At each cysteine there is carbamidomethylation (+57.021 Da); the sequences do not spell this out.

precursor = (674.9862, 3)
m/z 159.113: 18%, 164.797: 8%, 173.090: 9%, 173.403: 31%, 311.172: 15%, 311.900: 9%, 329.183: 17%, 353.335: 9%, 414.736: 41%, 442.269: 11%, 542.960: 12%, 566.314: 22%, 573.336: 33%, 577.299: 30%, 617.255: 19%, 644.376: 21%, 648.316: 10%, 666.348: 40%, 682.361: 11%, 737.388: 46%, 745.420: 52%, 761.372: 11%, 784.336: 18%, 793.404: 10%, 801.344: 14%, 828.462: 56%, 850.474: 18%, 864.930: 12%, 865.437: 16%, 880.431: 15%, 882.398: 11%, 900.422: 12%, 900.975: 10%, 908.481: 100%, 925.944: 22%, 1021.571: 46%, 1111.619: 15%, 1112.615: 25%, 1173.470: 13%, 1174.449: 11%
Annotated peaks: 173.090 [b2]; 666.348 [y6]; 737.388 [y7]; 850.474 [y8]; 925.944 [y17^2]; 1173.470 [b11]
Putative IDs:
* ATEEFNHDGTALATM[Oxidation]LASK | 0.60
* other | 0.40
Probably mixed in: VTQLYTAPTSIR/2 at m/z 675.37, with 329.183 [b3]; 442.269 [b4]; 573.336 [y5]; 644.376 [y6]; 745.420 [y7]; 908.481 [y8]; 1021.571 [y9]

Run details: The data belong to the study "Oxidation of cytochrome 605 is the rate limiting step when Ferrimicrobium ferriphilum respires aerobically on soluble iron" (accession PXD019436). The sample under study is from Ferrimicrobium acidiphilum DSM 19497. The sample: strain: DSM 19497; material: cells. The peptides result from digestion with trypsin. For these measurements the instrument was Orbitrap Fusion and fragmentation was done by HCD.